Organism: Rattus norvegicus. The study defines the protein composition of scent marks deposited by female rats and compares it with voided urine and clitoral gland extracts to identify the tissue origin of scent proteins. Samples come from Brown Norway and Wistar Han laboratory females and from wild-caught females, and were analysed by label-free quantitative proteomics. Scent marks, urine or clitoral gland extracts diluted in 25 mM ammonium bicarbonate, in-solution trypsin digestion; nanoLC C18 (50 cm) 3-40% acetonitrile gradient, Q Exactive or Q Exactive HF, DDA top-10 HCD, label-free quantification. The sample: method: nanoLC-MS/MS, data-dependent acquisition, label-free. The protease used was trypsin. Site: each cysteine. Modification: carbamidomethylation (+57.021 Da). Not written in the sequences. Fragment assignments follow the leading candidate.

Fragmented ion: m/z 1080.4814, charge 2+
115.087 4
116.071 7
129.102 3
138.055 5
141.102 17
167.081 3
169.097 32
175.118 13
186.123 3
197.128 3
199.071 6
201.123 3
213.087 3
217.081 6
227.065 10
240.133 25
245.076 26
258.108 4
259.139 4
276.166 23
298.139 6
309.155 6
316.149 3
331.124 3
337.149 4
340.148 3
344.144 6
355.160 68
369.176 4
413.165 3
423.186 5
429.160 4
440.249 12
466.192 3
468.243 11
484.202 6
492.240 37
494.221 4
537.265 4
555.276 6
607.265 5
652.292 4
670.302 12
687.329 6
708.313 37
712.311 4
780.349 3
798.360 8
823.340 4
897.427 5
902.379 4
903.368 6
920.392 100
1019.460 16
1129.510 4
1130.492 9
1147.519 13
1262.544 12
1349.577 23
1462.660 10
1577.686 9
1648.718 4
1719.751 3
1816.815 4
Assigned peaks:
141.102  internal PA-CO
169.097  internal PA
175.118  y1
197.128  internal VP
201.123  internal LS
213.087  internal PD
217.081  a2
227.065  b2-H2O
240.133  internal PAA
245.076  b2
258.108  internal AAD
259.139  y2-NH3
276.166  y2
316.149  a3
331.124  internal SDQ
344.144  b3
355.160  internal PAAD
423.186  b4-H2O
429.160  internal PDTD
468.243  internal PAADL
492.240  y4
494.221  b5-H2O
555.276  internal PAADLS
607.265  y5
708.313  y6
780.349  y14-H2O++
823.340  y7
902.379  y8-H2O
903.368  y8-NH3
920.392  y8
1019.460  y9
1129.510  y10-H2O
1130.492  y10-NH3
1147.519  y10
1262.544  y11
1349.577  y12
1462.660  y13
1577.686  y14
1648.718  y15
1719.751  y16
1816.815  y17
Best match: EDVPAADLSDQVPDTDSETR
Confidence: 99%
Monoisotopic mass: 2158.9502 Da
Precursor mass error: -0.9 ppm
Cleavages seen: 17 of 19
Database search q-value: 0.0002
Protein: Complement C3 (C3, A6KQR3)
Species: Rattus norvegicus